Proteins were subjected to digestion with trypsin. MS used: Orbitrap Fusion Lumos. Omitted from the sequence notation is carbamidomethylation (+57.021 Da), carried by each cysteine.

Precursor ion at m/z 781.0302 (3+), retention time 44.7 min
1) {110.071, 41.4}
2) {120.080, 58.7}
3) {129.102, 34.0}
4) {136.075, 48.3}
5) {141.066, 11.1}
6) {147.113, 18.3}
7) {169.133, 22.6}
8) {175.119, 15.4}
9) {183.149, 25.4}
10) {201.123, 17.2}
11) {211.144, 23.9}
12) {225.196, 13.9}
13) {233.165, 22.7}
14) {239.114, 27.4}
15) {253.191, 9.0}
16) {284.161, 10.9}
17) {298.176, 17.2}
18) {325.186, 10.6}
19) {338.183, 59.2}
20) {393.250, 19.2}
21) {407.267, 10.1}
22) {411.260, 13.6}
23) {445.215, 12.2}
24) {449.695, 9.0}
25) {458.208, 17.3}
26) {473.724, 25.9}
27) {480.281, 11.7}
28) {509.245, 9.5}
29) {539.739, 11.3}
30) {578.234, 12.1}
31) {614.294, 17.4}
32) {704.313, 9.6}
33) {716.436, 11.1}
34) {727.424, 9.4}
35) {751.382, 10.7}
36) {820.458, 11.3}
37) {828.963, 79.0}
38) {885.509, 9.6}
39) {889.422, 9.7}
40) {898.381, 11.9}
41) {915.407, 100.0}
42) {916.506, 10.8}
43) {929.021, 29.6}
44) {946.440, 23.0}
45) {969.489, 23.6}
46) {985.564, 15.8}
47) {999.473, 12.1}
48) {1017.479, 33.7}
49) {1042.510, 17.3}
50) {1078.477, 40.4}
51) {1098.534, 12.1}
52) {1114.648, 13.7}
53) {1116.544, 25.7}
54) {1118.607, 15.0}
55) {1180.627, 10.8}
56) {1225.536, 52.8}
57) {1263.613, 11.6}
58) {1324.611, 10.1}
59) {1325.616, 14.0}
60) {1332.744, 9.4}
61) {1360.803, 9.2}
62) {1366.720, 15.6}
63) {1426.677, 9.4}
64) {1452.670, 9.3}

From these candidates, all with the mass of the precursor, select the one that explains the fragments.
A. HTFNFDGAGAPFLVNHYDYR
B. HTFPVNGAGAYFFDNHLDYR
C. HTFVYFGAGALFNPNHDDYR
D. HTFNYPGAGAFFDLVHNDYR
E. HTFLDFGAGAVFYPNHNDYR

Candidate E. Matched ions (b and y): 3 for A, 3 for B, 3 for C, 5 for D and 21 for E.

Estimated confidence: 0.99
Annotation: 175.119 is y1, 338.183 is y2, 704.313 is y5, 915.407 is y7, 458.208 is y7^2+, 1078.477 is y8, 539.739 is y8^2+, 1225.536 is y9, 1324.611 is y10, 1452.670 is y12, 239.114 is b2, 614.294 is b5, 889.422 is b8, 445.215 is b8^2+, 946.440 is b9, 473.724 is b9^2+, 1017.479 is b10, 509.245 is b10^2+, 1116.544 is b11, 1263.613 is b12, 1426.677 is b13, 898.381 is y7-NH3, 449.695 is y7-NH3^2+, 999.473 is b10-H2O, 1098.534 is b11-H2O, 578.234 is int. PNHND, 110.071 is H immonium, 120.080 is F immonium, 136.075 is Y immonium, 1325.616 is y10 M+1